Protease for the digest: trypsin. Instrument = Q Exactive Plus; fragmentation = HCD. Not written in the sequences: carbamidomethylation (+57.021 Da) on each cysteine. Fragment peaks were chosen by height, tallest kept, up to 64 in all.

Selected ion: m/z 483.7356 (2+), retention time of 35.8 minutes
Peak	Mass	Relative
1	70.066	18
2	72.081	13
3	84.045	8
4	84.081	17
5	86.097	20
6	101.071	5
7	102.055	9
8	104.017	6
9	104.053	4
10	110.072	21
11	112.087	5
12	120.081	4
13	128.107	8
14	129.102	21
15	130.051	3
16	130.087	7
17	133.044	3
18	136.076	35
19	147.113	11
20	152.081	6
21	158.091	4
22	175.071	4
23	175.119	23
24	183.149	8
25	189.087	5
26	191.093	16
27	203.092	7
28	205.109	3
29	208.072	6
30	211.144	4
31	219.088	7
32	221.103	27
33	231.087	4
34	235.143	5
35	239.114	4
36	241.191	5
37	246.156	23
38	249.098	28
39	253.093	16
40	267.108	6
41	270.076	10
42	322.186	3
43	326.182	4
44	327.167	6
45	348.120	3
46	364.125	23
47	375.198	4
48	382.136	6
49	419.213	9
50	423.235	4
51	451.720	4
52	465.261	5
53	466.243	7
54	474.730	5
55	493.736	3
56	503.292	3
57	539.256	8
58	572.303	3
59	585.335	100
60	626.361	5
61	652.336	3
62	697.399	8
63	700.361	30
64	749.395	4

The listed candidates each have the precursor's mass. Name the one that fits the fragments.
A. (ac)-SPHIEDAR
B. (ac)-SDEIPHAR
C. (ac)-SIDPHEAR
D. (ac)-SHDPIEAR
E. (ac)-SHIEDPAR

Selected: D, (ac)-SHDPIEAR. Totals of matched b and y ions: 4 for A, 4 for B, 5 for C, 9 for D and 6 for E.

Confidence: 0.90
Fragment annotation:
y1+	175.119
y2+	246.156
y3+	375.198
y5+	585.335
y6+	700.361
y7++	419.213
b1+	130.051
b2+	267.108
b3+	382.136
y1-NH3+	158.091
b2-H2O+	249.098
b3-H2O+	364.125
a1+	102.055
a2+	239.114
prec-H2O++	474.730
PI-CO internal	183.149
PI internal	211.144
HD internal	253.093
immonium P	70.066
immonium E-H2O	84.045
immonium L/I	86.097
immonium H	110.072
immonium R-NH3	112.087